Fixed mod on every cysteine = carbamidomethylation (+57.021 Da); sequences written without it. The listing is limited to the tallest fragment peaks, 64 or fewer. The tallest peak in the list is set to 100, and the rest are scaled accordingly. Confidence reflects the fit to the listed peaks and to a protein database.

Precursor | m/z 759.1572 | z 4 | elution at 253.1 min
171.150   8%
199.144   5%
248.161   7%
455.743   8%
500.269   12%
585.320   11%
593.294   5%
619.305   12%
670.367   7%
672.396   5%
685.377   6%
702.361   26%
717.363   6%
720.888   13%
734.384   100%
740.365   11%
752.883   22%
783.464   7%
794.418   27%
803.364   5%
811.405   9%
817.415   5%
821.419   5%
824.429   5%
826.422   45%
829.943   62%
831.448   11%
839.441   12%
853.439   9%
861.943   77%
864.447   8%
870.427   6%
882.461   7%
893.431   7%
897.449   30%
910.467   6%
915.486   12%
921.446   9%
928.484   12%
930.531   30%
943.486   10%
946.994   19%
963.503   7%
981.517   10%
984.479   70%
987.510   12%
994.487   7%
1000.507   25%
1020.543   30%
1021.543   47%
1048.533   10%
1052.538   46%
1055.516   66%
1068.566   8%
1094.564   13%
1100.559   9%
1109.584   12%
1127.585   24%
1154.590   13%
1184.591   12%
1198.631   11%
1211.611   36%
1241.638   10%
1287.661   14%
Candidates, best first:
1. VVLDKLDFPNGLAFTPDRDAILM(ox)VETK - highly likely
Modified residues: oxidation on M23
Mass error: +3.4 ppm
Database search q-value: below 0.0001
Protein match: Strictosidine synthase domain-containing protein (BN1205_083340, B9QE17)
Protein positions: 247-273
Matched peaks: 248.161 -> y2, 702.361 -> y12^2+, 752.883 -> y13^2+, 826.422 -> y14^2+, 861.943 -> y15^2+, 946.994 -> y17^2+, 1052.538 -> y19^2+, 734.384 -> y26^4+, 199.144 -> b2, 783.464 -> b7, 930.531 -> b8, 1198.631 -> b11, 853.439 -> b23^3+, 672.396 -> y6-CH4SO, 670.367 -> y12-CH4SO^2+, 720.888 -> y13-CH4SO^2+, 794.418 -> y14-CH4SO^2+, 817.415 -> y14-H2O^2+, 829.943 -> y15-CH4SO^2+, 1020.543 -> y19-CH4SO^2+, 1048.533 -> b19-H2O^2+, 171.150 -> a2

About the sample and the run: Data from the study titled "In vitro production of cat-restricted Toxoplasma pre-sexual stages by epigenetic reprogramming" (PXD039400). Species in the dataset: Homo sapiens and Toxoplasma gondii RH. Recorded for this sample: strain: RH AP2XII-1 mAID / AP2XI-2 mAID; material: infected human foreskin fibroblast cells; genotype: AP2XII-1 and AP2XI-2 conditional double knockdown (auxin-inducible degron); treatment: indole-3-acetic acid (AP2 depletion); time: 48 h; medium: DMEM with 10% fetal bovine serum. The protease here was trypsin. The mass spectrometer was Q Exactive HF.